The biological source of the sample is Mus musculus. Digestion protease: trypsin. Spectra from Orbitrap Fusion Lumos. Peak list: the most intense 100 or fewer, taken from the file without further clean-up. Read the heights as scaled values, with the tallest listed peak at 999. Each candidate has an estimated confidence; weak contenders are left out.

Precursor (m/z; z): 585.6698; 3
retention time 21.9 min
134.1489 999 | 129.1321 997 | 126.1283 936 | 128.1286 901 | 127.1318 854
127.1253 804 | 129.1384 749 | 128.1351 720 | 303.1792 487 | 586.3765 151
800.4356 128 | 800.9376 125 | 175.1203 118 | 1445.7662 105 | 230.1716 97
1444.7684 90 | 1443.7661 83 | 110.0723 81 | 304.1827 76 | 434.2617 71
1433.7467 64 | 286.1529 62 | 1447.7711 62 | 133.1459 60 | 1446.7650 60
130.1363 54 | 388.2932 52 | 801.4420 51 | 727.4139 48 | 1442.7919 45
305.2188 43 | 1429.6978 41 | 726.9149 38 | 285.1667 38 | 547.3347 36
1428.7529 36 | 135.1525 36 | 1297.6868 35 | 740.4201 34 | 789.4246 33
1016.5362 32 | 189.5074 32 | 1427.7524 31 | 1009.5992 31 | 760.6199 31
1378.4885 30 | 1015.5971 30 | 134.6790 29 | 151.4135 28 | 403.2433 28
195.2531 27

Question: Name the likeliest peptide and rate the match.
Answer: {"[TMTpro]-EIQK[TMTpro]ETDQR": 0.98}

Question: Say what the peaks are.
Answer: 175.1203 -> y1, 303.1792 -> y2, 434.2617 -> b1, 547.3347 -> b2, 726.9149 -> b7^2, 285.1667 -> y2-18, 286.1529 -> y2-17, 305.2188 -> tag ion, 126.1283 -> tag reporter, 127.1253 -> tag reporter, 127.1318 -> tag reporter, 128.1286 -> tag reporter, 128.1351 -> tag reporter, 129.1321 -> tag reporter, 129.1384 -> tag reporter, 130.1363 -> tag reporter, 133.1459 -> tag reporter, 134.1489 -> tag reporter, 135.1525 -> tag reporter, 304.1827 -> y2 M+1, 727.4139 -> b7^2 M+1

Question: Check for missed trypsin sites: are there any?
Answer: Cleavage did not occur after K4; the total is 1.

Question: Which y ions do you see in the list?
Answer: y1 and y2.

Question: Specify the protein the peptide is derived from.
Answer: Formin-binding protein 1 (Fnbp1, Q80TY0), residues 423 to 431.